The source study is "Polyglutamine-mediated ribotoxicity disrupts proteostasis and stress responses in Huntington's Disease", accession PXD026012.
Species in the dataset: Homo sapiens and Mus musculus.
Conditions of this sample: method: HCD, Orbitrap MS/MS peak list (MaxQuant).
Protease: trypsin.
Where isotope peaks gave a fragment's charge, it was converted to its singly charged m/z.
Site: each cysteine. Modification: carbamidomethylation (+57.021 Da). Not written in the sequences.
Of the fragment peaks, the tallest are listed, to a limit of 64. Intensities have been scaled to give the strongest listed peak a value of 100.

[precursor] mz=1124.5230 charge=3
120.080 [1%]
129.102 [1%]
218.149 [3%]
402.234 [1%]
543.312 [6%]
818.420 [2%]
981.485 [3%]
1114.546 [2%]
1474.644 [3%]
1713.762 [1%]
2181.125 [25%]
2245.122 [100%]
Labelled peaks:
mz,ion
218.149,y_2
543.312,y_5
818.420,y_8
981.485,y_9
1713.762,y_16
1474.644,b_13
120.080,imm(F)
Proposed peptide: IGFPETAEEELEEIASENSDSIYSSTPEVKA
Certainty: 0.60
Observed mass: 3370.547 Da